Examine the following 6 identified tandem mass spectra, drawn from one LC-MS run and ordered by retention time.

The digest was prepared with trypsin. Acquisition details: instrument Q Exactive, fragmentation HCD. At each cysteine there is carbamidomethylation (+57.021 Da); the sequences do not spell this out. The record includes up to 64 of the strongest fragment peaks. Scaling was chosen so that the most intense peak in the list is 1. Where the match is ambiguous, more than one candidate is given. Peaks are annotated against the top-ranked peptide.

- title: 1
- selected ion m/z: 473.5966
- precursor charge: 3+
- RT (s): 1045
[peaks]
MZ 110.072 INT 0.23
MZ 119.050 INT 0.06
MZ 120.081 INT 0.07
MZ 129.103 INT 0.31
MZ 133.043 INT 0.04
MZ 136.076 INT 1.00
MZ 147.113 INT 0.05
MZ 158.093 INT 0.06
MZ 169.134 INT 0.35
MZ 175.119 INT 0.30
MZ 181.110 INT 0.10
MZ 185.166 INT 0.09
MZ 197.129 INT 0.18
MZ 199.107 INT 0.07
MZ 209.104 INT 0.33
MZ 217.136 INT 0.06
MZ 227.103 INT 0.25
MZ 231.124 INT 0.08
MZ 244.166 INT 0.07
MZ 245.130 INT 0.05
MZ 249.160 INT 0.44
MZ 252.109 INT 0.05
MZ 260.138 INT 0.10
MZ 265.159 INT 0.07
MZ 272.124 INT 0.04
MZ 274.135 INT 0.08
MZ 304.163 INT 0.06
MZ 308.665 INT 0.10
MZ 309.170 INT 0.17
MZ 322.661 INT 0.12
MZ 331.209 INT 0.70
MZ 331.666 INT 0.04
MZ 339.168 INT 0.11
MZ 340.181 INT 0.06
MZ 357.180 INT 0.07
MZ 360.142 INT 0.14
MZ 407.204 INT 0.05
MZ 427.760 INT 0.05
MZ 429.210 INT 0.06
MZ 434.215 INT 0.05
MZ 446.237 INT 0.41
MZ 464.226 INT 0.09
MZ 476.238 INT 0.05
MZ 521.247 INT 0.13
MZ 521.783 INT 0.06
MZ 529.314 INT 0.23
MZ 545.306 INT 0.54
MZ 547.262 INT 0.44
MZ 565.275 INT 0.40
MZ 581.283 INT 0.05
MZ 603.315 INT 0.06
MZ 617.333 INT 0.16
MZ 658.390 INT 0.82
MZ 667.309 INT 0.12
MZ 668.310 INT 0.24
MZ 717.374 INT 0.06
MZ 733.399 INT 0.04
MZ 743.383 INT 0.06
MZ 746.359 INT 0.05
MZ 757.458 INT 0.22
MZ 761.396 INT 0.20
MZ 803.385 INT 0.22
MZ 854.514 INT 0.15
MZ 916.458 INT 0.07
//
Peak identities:
175.119,y1 +R
331.209,y3 +GV
446.237,y4 +D
545.306,y5 +V
658.390,y6 +L
757.458,y7 +V
854.514,y8 +P
427.760,y8++
209.104,b2 +HA
407.204,b4 +PT
464.226,b5 +G
565.275,b6 +T
331.666,b7++ +P
761.396,b8 +V
158.093,y1-NH3
429.210,y4-NH3
547.262,b6-H2O
274.135,b6-H2O++
322.661,b7-H2O++
743.383,b8-H2O
181.110,a2
733.399,a8
169.134,int PV-CO
197.129,int PV
199.107,int PT
272.124,int VDG
357.180,int PTGT
110.072,immonium H
Best candidate: HAPTGTPVLVDGVR (0.99)
Error: +0.1 ppm
Bond coverage: 10 of 13

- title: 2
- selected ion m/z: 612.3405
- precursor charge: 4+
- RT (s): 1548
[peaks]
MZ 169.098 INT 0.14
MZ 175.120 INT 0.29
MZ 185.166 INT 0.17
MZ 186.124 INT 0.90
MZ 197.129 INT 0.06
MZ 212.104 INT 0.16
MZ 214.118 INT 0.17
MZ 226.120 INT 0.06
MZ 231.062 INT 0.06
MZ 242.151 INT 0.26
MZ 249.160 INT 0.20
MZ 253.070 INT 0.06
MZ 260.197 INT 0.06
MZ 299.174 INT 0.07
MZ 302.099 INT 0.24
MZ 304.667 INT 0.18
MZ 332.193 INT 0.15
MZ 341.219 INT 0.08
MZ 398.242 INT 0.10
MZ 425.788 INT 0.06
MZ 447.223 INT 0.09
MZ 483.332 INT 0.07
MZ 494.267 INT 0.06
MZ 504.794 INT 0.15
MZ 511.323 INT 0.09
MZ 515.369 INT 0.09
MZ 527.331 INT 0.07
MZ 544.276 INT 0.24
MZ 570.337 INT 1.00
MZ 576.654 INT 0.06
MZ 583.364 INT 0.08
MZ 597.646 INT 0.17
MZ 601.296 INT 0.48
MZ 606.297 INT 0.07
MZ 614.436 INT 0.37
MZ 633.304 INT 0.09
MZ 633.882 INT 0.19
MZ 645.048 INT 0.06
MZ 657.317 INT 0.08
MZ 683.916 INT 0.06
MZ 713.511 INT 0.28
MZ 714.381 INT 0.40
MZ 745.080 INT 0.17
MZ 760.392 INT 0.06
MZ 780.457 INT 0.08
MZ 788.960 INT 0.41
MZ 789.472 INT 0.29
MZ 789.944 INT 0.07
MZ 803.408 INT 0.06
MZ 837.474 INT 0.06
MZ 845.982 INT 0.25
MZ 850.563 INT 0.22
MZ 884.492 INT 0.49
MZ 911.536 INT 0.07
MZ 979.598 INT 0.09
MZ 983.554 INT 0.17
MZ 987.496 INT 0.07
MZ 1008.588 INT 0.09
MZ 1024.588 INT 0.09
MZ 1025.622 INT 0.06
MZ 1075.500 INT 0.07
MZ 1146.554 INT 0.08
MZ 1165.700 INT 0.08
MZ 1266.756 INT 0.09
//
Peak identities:
175.120,y1 +R
515.369,y4 +VLK
614.436,y5 +V
713.511,y6 +V
850.563,y7 +H
425.788,y7++
979.598,y8 +E
1165.700,y10 +SV
583.364,y10++
1266.756,y11 +T
633.882,y11++
788.960,y14++ +PNV
845.982,y15++ +N
745.080,y20+++
214.118,b2 +NV
780.457,y14-NH3++
837.474,y15-NH3++
186.124,a2
302.099,int DDA
Best candidate: NVDDALKNPNVTSVEHVVVLKR (0.99)
Error: -0.4 ppm
Bond coverage: 11 of 21

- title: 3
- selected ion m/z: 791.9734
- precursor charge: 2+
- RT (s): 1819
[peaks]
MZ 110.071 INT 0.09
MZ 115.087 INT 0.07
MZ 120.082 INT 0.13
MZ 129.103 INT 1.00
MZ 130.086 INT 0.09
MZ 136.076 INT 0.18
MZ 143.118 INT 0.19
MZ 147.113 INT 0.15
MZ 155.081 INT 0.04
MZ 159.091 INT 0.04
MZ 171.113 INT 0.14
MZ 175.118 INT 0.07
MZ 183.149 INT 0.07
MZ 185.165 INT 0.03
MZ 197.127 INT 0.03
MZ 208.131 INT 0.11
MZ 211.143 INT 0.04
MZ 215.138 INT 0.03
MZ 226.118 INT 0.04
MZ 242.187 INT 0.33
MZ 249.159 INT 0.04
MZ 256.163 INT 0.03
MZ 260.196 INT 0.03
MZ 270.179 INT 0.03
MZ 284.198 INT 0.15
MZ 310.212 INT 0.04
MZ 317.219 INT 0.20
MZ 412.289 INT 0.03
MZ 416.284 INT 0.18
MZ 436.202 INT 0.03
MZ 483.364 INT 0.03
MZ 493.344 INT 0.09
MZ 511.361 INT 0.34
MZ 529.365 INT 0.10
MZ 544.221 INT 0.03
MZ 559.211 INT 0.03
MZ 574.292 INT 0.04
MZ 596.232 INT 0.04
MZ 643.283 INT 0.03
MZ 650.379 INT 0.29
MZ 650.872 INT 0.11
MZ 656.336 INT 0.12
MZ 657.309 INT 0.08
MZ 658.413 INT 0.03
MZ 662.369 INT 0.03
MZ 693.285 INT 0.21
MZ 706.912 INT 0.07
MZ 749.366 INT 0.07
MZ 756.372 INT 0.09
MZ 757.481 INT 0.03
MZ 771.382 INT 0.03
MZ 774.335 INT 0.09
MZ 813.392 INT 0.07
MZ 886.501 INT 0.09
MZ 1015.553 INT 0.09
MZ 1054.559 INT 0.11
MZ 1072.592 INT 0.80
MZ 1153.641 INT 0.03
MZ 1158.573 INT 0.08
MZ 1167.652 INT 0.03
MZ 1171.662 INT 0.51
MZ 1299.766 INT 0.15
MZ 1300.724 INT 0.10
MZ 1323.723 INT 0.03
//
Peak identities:
147.113,y1 +K
260.196,y2 +I
317.219,y3 +G
416.284,y4 +V
529.365,y5 +I
658.413,y6 +E
757.481,y7 +V
1015.553,y9 +EE
1072.592,y10 +G
1171.662,y11 +V
1299.766,y12 +K
650.379,y12++
706.912,y13++ +I
171.113,b2 +GI
284.198,b3 +I
412.289,b4 +K
511.361,b5 +V
1054.559,b10
1167.652,b11 +I
662.369,b13++ +VG
129.103,y1-H2O
130.086,y1-NH3
242.187,y2-H2O
1153.641,y11-H2O
493.344,b5-H2O
143.118,a2
483.364,a5
270.179,int IVG
Best candidate: GIIKVGEEVEIVGIK (0.99)
Error: -1.2 ppm
Bond coverage: 12 of 14

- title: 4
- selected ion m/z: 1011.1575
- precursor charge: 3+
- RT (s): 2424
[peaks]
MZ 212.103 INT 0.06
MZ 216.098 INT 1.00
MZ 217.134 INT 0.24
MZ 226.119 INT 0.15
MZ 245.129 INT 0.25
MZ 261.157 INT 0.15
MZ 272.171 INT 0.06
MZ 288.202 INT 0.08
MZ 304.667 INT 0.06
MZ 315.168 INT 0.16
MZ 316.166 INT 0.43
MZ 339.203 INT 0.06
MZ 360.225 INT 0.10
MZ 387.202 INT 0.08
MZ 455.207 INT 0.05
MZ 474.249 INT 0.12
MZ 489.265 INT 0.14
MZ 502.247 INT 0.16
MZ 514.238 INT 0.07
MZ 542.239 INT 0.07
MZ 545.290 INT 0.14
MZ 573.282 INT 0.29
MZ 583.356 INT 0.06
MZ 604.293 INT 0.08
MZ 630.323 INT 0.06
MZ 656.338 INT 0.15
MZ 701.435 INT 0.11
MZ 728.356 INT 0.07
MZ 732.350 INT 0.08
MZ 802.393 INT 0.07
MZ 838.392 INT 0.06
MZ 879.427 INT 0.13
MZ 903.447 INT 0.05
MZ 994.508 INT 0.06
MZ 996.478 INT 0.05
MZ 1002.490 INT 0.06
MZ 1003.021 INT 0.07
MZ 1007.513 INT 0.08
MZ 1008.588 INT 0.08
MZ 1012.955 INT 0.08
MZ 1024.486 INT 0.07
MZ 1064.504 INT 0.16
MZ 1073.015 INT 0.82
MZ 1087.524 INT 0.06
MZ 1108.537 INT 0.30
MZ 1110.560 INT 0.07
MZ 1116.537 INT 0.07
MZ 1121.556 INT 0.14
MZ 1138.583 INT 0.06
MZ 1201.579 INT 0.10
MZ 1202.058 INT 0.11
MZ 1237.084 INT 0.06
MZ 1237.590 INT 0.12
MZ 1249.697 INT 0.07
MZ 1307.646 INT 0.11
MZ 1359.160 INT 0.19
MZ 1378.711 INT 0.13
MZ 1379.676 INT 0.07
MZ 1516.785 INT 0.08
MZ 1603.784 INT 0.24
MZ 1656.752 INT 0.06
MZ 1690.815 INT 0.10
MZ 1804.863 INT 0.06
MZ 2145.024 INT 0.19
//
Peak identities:
261.157,y3 +GGK
360.225,y4 +V
489.265,y5 +E
604.293,y6 +D
732.350,y7 +Q
879.427,y8 +F
1007.513,y9 +K
1121.556,y10 +N
1307.646,y11 +W
1603.784,y14 +PQA
802.393,y14++
1690.815,y15 +S
1804.863,y16 +N
1024.486,y18++ +GW
2145.024,y19 +P
1073.015,y19++
1108.537,y20++ +A
1201.579,y21++ +W
1237.084,y22++ +A
1359.160,y24++ +PF
216.098,b2 +SQ
315.168,b3 +V
630.323,b6 +PFA
1064.504,y19-NH3++
217.134,int PF-CO
226.119,int PQ
245.129,int PF
316.166,int PFA
455.207,int PGWN
502.247,int PFAW
542.239,int PGWNS
573.282,int PFAWA
1237.590,y22++ isotope
Best candidate: SQVPFAWAPGWNSPQAWNKFQDEVGGK (0.99)
Error: +3.1 ppm
Bond coverage: 19 of 26

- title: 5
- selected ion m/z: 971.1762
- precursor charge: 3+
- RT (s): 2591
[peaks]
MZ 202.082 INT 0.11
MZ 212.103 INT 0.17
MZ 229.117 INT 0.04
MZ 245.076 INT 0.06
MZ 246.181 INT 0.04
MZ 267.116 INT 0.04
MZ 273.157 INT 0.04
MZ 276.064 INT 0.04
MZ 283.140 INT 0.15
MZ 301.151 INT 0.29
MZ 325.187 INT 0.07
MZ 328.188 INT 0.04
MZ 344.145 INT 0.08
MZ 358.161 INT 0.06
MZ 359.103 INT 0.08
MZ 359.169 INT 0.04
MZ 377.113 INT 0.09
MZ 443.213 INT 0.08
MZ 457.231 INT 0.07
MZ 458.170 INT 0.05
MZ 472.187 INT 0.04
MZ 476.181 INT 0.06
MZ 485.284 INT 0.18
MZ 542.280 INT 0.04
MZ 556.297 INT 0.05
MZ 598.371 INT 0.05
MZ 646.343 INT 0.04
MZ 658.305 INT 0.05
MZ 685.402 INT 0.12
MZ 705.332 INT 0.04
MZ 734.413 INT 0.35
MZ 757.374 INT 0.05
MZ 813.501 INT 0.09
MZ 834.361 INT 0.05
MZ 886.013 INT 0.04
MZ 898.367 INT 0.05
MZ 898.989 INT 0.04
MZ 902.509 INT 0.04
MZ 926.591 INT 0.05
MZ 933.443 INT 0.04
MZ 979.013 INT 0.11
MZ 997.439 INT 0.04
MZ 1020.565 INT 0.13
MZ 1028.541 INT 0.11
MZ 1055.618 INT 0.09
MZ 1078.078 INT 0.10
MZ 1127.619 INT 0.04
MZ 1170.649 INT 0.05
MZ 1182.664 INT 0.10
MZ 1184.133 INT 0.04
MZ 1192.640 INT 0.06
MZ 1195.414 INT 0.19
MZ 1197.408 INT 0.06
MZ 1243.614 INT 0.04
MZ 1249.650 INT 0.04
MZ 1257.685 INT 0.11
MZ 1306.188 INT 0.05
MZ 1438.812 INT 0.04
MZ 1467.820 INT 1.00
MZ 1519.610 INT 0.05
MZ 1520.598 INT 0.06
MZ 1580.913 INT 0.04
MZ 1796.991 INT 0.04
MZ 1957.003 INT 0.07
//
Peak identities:
485.284,y4
598.371,y5 +L
685.402,y6 +S
813.501,y7 +K
926.591,y8 +I
1055.618,y9 +E
1170.649,y10 +D
1257.685,y11 +S
1467.820,y13 +PL
734.413,y13++
1580.913,y14 +I
1796.991,y16 +DT
898.989,y16++
1957.003,y17 +C
979.013,y17++
1028.541,y18++ +V
1078.078,y19++ +V
1127.619,y20++ +V
1249.650,y22++ +DE
1306.188,y23++ +I
202.082,b2 +NS
301.151,b3 +V
658.305,b6 +IDE
757.374,b7 +V
283.140,b3-H2O
273.157,a3
212.103,int PN
229.117,int ID
245.076,int DE
276.064,int CD
325.187,int LPN
328.188,int VID
344.145,int DEV
358.161,int IDE
359.103,int CDT-H2O
377.113,int CDT
443.213,int DEVV
457.231,int VIDE
476.181,int VCDT
Best candidate: NSVIDEVVVCDTIPLSDEIKSLPNVR (0.99)
Error: +2.0 ppm
Bond coverage: 18 of 25

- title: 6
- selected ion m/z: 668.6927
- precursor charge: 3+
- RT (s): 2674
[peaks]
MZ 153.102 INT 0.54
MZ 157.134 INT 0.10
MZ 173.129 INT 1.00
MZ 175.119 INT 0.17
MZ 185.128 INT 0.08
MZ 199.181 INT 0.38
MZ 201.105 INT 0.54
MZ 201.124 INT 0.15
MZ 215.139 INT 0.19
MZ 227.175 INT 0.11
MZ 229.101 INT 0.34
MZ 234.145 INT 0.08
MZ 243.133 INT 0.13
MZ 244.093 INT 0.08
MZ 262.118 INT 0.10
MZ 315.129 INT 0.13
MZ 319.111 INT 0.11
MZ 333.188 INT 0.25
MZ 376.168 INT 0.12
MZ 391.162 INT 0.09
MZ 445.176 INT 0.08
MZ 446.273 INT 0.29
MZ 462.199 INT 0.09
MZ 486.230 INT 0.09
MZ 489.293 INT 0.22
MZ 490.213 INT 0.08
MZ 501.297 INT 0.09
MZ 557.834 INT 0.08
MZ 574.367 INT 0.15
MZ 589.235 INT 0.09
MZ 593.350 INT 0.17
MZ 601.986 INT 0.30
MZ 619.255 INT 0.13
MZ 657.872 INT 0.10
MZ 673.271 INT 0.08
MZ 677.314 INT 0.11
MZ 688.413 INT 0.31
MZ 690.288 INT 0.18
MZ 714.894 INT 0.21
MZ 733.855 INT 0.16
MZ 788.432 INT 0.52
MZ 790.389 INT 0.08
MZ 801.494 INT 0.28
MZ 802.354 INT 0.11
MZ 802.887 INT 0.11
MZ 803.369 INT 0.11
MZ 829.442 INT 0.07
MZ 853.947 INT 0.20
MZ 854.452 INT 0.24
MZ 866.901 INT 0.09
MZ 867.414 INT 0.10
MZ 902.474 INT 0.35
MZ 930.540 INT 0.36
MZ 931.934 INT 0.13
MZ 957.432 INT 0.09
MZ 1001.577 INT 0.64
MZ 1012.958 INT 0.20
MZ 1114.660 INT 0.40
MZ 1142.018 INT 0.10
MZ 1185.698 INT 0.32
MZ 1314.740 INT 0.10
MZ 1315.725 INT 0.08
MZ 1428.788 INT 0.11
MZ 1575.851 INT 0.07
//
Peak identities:
175.119,y1 +R
333.188,y3 +AS
446.273,y4 +I
574.367,y5 +K
688.413,y6 +N
801.494,y7 +L
930.540,y8 +E
1001.577,y9 +A
501.297,y9++
1114.660,y10 +L
557.834,y10++
1185.698,y11 +A
593.350,y11++
1314.740,y12 +E
657.872,y12++
1428.788,y13 +N
714.894,y13++
1575.851,y14 +F
788.432,y14++
853.947,y15++ +M
902.474,y16++ +P
601.986,y16+++
201.124,b2 +TV
802.354,b7-NH3
173.129,a2
157.134,int AL-CO
185.128,int AL
201.105,int PM-CO
215.139,int EL-CO
229.101,int PM
243.133,int EL
244.093,int NE
262.118,int FN
315.129,int NEA
376.168,int PMF
391.162,int FNE
462.199,int FNEA
490.213,int PMFN
619.255,int PMFNE
690.288,int PMFNEA
854.452,y15++ isotope
Best candidate: TVPMFNEALAELNKIASR (0.99)
Error: +2.6 ppm
Bond coverage: 15 of 17